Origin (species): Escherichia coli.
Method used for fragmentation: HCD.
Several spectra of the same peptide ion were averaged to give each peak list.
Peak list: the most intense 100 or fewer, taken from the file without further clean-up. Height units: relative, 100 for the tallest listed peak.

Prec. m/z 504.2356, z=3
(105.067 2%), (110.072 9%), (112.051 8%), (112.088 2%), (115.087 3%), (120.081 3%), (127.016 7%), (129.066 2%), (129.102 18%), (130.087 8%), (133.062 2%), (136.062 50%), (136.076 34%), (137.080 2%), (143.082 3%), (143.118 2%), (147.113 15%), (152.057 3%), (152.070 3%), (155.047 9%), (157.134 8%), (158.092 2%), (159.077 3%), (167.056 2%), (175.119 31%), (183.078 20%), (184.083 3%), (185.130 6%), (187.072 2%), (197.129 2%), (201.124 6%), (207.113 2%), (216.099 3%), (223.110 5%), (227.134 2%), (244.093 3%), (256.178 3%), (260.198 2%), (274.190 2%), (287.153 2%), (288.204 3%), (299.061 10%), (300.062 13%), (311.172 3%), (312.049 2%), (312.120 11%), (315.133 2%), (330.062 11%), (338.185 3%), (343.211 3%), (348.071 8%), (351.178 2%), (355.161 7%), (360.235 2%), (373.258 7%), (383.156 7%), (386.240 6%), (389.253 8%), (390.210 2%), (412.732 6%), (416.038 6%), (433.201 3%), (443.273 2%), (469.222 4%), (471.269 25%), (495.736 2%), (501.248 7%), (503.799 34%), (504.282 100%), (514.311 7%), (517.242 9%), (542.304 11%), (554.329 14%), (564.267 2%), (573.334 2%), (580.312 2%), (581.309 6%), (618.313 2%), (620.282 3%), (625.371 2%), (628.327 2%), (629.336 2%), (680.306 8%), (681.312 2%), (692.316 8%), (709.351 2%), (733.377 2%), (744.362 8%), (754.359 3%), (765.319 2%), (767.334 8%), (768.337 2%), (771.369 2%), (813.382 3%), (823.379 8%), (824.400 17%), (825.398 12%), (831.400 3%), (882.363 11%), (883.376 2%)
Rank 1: RVSQASDSYYY(ox)R
Confidence: 0.99
Modified residues: oxidation on Y11; Share of listed intensity explained: 25%; Bond coverage: 9 of 11; Organism: Escherichia coli; Stretches of unproven order: R1-V2, Y10-Y11
Peak assignments: 175.12 (y1); 517.24 (y3); 680.31 (y4); 767.33 (y5); 882.36 (y6); 256.18 (b2); 343.21 (b3); 471.27 (b4); 542.30 (b5); 629.34 (b6); 744.36 (b7); 831.40 (b8); 158.09 (y1-NH3); 120.08 (b2-NH3++); 227.13 (b4-H2O++); 813.38 (b8-H2O); 443.27 (a4); 514.31 (a5); 112.09 (immonium R-NH3); 136.08 (immonium Y); 137.08 (immonium Y iso1); 681.31 (y4 iso1); 768.34 (y5 iso1); 883.38 (y6 iso1)